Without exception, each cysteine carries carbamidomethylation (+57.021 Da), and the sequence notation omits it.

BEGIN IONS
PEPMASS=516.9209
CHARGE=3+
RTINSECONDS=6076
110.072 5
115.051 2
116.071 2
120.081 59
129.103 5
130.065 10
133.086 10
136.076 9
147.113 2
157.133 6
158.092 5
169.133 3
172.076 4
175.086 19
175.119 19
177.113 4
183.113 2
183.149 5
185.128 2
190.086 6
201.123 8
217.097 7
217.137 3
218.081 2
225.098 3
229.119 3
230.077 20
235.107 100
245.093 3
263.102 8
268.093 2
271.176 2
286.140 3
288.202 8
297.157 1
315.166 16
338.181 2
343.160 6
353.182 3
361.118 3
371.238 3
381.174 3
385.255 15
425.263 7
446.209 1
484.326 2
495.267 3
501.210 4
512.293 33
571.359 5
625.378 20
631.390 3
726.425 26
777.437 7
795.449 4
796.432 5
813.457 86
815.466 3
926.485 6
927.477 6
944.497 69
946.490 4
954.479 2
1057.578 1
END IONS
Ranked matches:
1) DFGGDIMSTISHLR | 99%
Chemical formula: C66H105N19O22S
Error: +0.4 ppm
Explained intensity: 75%
Cleavages seen: 10 of 13
Measured neutral mass: 1547.741 Da
Residues the ladder does not order: D1-F2, G3-D5
Marked peaks: Imm-H at 110.072 | GG internal at 115.051 | Imm-F at 120.081 | y1-NH3 at 158.092 | y1 at 175.119 | IS-H2O internal at 183.113 | IS internal at 201.123 | SH internal at 225.098 | DI internal at 229.119 | GGD internal at 230.077 | a2 at 235.107 | b2-H2O at 245.093 | b2 at 263.102 | y2-NH3 at 271.176 | GDI internal at 286.140 | y2 at 288.202 | ISH internal at 338.181 | GGDI internal at 343.160 | y3 at 425.263 | y4-NH3 at 495.267 | y4 at 512.293 | y5 at 625.378 | y6 at 726.425 | y7-H2O at 795.449 | y7-NH3 at 796.432 | y7 at 813.457 | y8-H2O at 926.485 | y8-NH3 at 927.477 | y8 at 944.497 | y9 at 1057.578

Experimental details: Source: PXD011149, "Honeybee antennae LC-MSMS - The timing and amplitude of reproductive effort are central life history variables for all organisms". organism=Apis mellifera. Cleavage enzyme: trypsin. Spectra from Q Exactive.